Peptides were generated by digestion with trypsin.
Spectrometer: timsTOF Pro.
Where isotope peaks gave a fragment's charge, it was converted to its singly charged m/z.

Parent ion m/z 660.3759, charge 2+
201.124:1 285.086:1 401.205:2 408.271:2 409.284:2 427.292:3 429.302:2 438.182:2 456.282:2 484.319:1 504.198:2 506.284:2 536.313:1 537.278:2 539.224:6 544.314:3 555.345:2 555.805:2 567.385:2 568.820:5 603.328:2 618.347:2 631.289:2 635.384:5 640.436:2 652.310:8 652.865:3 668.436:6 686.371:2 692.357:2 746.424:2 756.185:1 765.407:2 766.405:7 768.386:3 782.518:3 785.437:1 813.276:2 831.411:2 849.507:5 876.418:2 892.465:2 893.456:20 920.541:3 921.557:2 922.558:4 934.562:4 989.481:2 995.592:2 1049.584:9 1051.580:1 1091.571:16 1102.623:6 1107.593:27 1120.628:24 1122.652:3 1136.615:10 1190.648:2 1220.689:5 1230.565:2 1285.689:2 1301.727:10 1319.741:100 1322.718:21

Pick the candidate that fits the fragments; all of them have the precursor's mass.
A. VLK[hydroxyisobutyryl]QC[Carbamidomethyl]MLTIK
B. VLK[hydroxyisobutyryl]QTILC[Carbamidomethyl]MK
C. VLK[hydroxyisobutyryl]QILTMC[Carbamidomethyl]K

Choice C (VLK[hydroxyisobutyryl]QILTMC[Carbamidomethyl]K). The b and y ion matches total 6 for A, 7 for B and 10 for C.

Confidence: 0.90
Assigned peaks:
m/z 438.182: y3
m/z 539.224: y4
m/z 652.310: y5
m/z 765.407: y6
m/z 893.456: y7
m/z 1107.593: y8
m/z 1220.689: y9
m/z 427.292: b3
m/z 555.345: b4
m/z 668.436: b5
m/z 876.418: y7-NH3
m/z 409.284: b3-H2O
m/z 995.592: b8-H2O
m/z 640.436: a5
m/z 1319.741: p
m/z 456.282: internal LK[hydroxyisobutyryl]Q